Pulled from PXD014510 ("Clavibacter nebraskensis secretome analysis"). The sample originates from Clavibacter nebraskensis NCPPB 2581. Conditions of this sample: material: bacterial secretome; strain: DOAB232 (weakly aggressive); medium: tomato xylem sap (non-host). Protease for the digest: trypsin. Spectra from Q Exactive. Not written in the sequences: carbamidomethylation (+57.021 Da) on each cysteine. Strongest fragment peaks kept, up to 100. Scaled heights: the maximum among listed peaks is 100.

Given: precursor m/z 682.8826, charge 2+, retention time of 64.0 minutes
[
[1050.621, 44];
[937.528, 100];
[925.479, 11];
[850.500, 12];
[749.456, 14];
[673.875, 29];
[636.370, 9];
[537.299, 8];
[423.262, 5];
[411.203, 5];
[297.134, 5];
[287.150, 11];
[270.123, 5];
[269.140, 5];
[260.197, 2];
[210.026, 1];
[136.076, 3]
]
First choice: QWLSTLVNYLK [99%]
PTMs: none; Error: +0.5 ppm; Intensity explained: 96%; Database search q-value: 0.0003; Source protein: Endoglucanase (cel, A0AAI9EL30); Species: Clavibacter nebraskensis; Order not fixed by the main ion series: Q1-W2, L10-K11
Fragment ions:
937.53  y8
1050.62  y9
673.88  p-H2O^2
749.46  y6
850.50  y7
925.48  b8-NH3
287.15  a2
636.37  y5
537.30  y4
297.13  b2-H2O
423.26  y3
411.20  b3-NH3
136.08  imm. Y
260.20  y2